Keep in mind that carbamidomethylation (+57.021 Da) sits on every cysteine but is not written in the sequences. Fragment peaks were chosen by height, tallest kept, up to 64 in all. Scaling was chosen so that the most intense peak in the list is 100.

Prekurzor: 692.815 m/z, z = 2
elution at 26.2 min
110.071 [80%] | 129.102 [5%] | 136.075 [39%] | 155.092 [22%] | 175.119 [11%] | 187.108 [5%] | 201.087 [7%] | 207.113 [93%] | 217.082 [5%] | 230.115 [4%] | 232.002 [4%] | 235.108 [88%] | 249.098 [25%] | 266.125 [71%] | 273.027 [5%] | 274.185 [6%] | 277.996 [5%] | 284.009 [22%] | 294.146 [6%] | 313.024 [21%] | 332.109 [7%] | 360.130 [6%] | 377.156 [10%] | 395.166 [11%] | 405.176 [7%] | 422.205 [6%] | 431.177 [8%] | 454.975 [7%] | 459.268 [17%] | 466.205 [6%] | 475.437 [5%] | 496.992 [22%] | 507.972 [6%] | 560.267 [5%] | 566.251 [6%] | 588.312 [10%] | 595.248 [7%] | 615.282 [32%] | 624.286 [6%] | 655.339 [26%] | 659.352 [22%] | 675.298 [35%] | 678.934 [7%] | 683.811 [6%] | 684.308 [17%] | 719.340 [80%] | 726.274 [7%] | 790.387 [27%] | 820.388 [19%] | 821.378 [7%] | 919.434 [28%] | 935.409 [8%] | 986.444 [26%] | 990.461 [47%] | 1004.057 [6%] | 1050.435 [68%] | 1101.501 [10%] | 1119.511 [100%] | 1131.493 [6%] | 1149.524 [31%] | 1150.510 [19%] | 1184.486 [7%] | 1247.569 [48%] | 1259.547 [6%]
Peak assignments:
ion	m/z
y1	175.119
y2	274.185
y4	459.268
y5	588.312
y6	659.352
y7	790.387
y8	919.434
y9	990.461
y10	1119.511
y10++	560.267
y11	1247.569
y11++	624.286
b2	266.125
b3	395.166
b4	466.205
b5	595.248
b6	726.274
y10-H2O	1101.501
y11-H2O++	615.282
b2-NH3	249.098
b3-H2O	377.156
prec-H2O++	683.811
prec-NH3++	684.308
EA internal	201.087
Imm-H	110.071
Candidate: HQEAEMAQ[+0.9840]NAVR, probability 98%
Chemical formula: C55H89N19O21S
Explained intensity: 45%
Cleavages seen: 10 of 11
Taxon: Homo sapiens
Residues the ladder does not order: N9-A10

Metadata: The specimen is from Homo sapiens. Protein cleavage by trypsin. The method of fragmentation was HCD.